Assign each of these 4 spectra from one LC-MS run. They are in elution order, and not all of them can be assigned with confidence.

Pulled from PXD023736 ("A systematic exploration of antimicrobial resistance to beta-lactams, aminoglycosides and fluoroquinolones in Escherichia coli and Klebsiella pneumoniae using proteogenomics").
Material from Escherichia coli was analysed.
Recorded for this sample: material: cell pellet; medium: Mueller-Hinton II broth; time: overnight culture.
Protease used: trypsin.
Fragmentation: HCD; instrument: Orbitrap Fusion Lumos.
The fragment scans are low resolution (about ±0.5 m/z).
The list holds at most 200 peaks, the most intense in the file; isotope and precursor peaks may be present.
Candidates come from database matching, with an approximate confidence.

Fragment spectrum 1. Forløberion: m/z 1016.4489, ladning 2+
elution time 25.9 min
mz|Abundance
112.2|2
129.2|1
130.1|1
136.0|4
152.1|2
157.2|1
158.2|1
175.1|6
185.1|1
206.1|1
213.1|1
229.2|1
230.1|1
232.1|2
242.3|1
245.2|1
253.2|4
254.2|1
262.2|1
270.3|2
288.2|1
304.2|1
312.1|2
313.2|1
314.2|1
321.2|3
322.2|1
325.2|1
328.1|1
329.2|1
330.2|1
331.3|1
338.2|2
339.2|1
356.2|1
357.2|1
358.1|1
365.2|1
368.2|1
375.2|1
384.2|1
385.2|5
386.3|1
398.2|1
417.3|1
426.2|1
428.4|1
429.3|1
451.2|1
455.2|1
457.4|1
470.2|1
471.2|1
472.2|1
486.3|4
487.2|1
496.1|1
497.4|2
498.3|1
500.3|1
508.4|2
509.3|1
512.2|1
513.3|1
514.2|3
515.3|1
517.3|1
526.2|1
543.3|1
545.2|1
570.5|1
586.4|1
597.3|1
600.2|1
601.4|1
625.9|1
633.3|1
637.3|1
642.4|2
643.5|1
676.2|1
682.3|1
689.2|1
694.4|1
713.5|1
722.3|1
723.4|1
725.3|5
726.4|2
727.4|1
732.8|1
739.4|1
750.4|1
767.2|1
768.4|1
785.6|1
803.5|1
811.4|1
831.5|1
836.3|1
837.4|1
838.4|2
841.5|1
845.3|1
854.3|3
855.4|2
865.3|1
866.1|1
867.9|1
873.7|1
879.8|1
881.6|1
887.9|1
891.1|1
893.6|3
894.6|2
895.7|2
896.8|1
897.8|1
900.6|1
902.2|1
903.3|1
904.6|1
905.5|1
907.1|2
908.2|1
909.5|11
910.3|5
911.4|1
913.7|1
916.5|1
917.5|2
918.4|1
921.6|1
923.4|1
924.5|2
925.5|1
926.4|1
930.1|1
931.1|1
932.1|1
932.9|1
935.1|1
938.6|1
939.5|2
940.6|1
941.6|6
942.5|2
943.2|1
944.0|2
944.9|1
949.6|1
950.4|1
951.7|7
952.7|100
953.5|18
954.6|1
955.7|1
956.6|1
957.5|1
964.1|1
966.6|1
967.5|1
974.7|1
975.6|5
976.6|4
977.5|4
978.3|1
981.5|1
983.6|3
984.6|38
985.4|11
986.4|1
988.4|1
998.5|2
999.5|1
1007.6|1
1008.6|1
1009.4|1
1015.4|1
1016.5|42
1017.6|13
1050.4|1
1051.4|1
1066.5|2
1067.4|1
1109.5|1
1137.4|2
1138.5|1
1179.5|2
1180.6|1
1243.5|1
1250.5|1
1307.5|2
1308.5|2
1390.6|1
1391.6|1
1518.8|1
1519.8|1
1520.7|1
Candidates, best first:
- IRDEM[+15.9949]GLAM[+15.9949]EEGC[+57.0215]GIYR (prob. 90%)
PTMs: oxidation on M5, oxidation on M9 and carbamidomethylation on C13 | Formula: C82H134N24O30S3 | Cleavages seen: 6 of 16 | Species: Escherichia coli
Assigned peaks:
136.0: immonium Y
175.1: y1+
253.2: b2-NH3+
321.2: y2-NH3+
385.2: b3+
386.3: b3+ M+1
486.3: a4+
508.4: y4+
509.3: y4+ M+1
514.2: b4+
515.3: b4+ M+1
725.3: y6+
726.4: y6+ M+1
854.3: y7+
855.4: y7+ M+1
1307.5: b11+
1308.5: b11+ M+1

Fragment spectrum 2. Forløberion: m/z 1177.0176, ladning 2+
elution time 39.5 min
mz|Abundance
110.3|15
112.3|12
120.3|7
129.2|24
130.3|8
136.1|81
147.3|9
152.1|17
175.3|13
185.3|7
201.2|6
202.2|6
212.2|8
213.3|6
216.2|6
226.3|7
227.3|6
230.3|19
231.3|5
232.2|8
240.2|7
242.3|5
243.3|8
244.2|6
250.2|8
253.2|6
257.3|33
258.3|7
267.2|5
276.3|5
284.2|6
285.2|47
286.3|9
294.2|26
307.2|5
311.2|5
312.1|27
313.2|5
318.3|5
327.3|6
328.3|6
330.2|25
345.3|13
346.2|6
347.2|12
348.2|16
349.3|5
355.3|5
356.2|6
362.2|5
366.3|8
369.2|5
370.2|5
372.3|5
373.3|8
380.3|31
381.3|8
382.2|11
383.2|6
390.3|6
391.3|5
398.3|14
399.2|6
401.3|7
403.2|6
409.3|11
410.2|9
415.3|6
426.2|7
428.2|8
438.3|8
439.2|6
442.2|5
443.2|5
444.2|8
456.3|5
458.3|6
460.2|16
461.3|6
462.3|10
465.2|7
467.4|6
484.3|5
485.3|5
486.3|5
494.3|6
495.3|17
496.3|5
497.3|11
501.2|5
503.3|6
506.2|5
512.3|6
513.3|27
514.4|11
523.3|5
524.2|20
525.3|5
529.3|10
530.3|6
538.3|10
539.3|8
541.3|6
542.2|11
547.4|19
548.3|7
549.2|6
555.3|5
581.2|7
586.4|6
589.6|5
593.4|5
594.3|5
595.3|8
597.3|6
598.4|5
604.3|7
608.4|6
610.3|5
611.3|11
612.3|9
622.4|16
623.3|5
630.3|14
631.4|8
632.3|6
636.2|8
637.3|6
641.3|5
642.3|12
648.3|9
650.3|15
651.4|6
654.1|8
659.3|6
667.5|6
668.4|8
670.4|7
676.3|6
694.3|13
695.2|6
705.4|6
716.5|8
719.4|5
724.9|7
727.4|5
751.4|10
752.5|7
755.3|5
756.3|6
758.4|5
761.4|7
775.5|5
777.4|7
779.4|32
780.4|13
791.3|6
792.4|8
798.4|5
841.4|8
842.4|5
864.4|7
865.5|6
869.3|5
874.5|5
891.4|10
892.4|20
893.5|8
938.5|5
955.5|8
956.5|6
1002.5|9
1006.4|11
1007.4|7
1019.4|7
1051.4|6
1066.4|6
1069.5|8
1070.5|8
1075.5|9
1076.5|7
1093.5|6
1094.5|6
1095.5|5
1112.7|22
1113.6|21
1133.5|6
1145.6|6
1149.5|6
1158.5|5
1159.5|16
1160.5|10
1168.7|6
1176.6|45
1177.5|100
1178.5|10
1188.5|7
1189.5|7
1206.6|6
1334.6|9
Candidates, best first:
- HFIDHEINSIQNFM[+15.9949]SDDM[+15.9949]K (prob. 99%)
PTMs: oxidation on M14 and oxidation on M18 | Formula: C100H149N27O35S2 | Cleavages seen: 15 of 18 | Species: Escherichia coli
Assigned peaks:
120.3: immonium F
257.3: a2+
267.2: b2-H2O+
285.2: b2+
294.2: y2+
380.3: b3-H2O+
381.3: b3-H2O+ M+1
398.3: b3+
409.3: y3+
495.3: b4-H2O+
496.3: b4-H2O+ M+1
506.2: y4-H2O+
513.3: b4+
514.4: b4+ M+1
524.2: y4+
525.3: y4+ M+1
611.3: y5+
622.4: a5+
650.3: b5+
651.4: b5+ M+1
751.4: a6+
758.4: y6+
761.4: b6-H2O+
779.4: b6+
780.4: b6+ M+1
864.4: a7+
874.5: b7-H2O+
892.4: b7+
893.5: b7+ M+1
1006.4: b8+
1007.4: b8+ M+1
1019.4: y8+
1075.5: b9-H2O+
1093.5: b9+
1206.6: b10+
1334.6: b11+

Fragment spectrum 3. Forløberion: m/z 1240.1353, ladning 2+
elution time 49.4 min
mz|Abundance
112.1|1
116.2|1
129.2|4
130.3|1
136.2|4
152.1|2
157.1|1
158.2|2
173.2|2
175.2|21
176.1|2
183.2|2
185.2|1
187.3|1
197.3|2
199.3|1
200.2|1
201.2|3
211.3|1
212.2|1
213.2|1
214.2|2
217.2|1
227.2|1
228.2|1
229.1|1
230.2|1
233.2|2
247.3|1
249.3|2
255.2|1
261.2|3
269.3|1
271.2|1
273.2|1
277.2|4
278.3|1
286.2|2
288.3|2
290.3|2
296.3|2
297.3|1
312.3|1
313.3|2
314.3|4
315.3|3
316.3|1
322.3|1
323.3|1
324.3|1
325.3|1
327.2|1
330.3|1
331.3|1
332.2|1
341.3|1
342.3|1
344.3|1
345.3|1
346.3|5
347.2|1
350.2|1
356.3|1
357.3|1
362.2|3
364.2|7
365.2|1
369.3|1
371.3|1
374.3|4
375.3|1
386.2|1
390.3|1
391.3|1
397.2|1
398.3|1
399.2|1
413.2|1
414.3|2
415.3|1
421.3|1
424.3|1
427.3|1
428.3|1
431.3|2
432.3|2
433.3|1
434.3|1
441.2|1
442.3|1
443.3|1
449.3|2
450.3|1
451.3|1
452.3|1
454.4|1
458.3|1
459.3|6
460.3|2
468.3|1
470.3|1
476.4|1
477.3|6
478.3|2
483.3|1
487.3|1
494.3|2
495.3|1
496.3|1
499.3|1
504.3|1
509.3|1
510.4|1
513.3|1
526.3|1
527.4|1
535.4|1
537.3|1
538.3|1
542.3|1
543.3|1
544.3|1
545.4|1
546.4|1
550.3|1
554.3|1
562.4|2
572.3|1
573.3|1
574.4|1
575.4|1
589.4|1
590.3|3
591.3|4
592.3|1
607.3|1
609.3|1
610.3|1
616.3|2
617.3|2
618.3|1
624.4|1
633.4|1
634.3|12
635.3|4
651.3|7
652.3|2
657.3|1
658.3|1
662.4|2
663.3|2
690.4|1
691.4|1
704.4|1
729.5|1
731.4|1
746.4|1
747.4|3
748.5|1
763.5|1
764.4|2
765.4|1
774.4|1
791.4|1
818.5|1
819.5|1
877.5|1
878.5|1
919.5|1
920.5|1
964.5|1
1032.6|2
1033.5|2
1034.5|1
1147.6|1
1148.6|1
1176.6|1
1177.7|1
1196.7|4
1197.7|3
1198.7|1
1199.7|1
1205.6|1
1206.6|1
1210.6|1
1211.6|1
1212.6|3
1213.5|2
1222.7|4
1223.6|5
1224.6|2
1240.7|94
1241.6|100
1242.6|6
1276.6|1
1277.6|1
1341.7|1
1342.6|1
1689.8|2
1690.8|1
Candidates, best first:
- KIVEGYTPESVEDITGVSASEIR (prob. 90%)
PTMs: none | Formula: C107H175N27O40 | Cleavages seen: 15 of 22 | Species: Escherichia coli
Assigned peaks:
136.2: immonium Y
158.2: y1-NH3+
175.2: y1+
214.2: a2+
288.3: y2+
313.3: a3+
323.3: b3-H2O+
341.3: b3+
399.2: y3-H2O+
442.3: a4+
470.3: b4+
499.3: a5+
504.3: y4+
509.3: b5-H2O+
527.4: b5+
575.4: y5+
662.4: y6+
690.4: b6+
763.5: a7+
774.4: b7-NH3+
791.4: b7+
818.5: y8+
919.5: y9+
1032.6: y10+
1147.6: y11+
1276.6: y12+

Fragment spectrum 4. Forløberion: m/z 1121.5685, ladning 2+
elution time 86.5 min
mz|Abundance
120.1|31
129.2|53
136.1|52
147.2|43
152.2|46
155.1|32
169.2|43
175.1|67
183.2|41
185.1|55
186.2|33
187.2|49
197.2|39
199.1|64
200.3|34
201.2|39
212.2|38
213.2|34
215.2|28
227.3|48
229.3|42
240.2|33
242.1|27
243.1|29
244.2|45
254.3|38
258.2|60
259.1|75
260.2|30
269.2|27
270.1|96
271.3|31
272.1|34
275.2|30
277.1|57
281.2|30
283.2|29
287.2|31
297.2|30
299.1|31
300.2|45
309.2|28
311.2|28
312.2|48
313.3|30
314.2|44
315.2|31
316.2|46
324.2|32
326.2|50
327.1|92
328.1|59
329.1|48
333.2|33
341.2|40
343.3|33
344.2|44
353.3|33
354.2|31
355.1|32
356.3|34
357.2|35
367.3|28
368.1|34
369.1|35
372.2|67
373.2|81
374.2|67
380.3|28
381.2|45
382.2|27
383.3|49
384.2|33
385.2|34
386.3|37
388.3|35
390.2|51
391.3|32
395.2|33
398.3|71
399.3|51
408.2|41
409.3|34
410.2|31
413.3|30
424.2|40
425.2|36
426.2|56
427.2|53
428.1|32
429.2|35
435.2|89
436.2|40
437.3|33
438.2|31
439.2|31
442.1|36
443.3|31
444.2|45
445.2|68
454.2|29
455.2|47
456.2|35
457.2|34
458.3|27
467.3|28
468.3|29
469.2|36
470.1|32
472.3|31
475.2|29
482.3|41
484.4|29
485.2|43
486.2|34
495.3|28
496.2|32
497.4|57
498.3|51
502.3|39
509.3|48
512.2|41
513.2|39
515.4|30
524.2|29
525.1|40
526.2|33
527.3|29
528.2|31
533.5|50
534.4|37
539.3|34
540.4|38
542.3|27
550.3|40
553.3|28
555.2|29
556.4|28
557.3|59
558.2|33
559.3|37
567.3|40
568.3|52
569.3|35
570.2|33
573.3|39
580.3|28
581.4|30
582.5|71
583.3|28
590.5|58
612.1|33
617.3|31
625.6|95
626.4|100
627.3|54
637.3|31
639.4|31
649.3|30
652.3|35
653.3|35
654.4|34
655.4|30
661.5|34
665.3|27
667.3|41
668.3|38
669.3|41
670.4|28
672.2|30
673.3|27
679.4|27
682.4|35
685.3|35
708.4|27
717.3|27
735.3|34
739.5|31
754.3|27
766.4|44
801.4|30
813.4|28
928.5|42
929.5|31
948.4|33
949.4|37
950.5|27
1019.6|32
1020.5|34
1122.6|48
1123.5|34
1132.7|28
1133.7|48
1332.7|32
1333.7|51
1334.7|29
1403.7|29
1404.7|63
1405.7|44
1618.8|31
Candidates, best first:
- GPGDVGAATLAAELAAAAGGADFIR (prob. 55%)
- ADEQILDIGDASAQELAEILK (prob. 15%)
Different peptides fit this precursor.
Assigned peaks for the first candidate:
120.1: immonium F
155.1: b2+
175.1: y1+
309.2: b4-H2O+
327.1: b4+
408.2: b5-H2O+
426.2: b5+
435.2: y3+
550.3: y4+
708.4: b9-H2O+
717.3: y7-H2O+
735.3: y7+
948.4: y10+
1019.6: y11+
1132.7: y12+
1332.7: y14+
1403.7: y15+